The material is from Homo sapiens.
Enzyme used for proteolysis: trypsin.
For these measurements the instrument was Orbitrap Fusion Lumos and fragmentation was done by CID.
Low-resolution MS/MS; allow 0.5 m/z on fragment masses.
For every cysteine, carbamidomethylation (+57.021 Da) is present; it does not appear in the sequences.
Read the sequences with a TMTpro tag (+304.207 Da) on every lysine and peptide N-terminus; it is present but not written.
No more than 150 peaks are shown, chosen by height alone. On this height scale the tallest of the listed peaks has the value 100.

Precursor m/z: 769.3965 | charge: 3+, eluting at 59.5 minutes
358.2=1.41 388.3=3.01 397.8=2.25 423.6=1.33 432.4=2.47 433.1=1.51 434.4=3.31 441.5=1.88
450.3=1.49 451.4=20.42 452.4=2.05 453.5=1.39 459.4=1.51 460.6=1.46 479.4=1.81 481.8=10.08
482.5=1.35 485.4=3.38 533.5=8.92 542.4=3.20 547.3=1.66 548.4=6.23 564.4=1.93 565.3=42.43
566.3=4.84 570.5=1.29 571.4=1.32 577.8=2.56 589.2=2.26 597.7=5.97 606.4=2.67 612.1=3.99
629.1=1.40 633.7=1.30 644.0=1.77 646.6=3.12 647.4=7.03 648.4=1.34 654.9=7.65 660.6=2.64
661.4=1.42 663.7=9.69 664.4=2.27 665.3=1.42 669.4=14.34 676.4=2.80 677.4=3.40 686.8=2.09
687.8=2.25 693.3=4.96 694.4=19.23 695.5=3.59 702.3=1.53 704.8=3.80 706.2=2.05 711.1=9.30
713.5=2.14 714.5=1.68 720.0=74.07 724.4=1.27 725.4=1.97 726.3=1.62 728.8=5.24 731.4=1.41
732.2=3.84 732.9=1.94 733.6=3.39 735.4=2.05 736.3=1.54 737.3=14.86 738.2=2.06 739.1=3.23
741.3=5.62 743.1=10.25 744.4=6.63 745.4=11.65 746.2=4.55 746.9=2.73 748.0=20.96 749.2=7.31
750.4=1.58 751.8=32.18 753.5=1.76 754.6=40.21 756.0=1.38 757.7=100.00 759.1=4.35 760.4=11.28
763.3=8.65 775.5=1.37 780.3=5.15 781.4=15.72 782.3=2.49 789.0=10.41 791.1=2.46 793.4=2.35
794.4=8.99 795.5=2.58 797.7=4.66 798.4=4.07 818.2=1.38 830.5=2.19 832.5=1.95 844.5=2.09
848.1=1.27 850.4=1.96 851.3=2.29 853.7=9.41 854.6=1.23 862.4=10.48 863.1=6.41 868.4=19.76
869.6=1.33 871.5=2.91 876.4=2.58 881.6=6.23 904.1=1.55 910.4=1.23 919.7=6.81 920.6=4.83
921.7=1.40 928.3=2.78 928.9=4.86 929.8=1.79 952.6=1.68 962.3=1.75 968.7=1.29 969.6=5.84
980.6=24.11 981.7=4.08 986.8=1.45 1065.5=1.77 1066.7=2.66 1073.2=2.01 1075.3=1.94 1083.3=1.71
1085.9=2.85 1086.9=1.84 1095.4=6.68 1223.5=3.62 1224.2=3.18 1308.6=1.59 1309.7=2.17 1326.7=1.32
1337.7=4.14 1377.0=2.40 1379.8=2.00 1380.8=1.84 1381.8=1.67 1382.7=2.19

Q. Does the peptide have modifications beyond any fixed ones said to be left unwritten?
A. No, nothing to report.

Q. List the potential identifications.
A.
- EVNFSVDQNTSSENK | secure, 99%

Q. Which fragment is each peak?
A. y(1) = 451.4; y(1) isotope = 452.4; y(7)-18^2+ or b(2) = 533.5; y(7)^2+ = 542.4; y(2) = 565.3; y(2) isotope = 566.3; y(8)^2+ = 606.4; b(3) = 647.4; b(3) isotope = 648.4; y(9)^2+ = 663.7; b(9)^2+ = 669.4; y(3)-18 = 676.4; y(3)-17 = 677.4; y(3) = 694.4; y(3) isotope = 695.5; b(10)-18^2+ = 711.1; y(10)^2+ = 713.5; b(10)^2+ = 720.0; y(11)-18^2+ = 748.0; b(11)-18^2+ = 754.6; y(4) = 781.4; y(4) isotope = 782.3; b(4) = 794.4; b(4) isotope = 795.5; y(12)^2+ = 830.5; b(13)-18^2+ = 862.4; y(5) = 868.4; b(6) = 980.6; b(6) isotope = 981.7; b(9) = 1337.7

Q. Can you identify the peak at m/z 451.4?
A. m/z: 451.4 | Ion: y(1) | Description: the last residue (K), charge 1+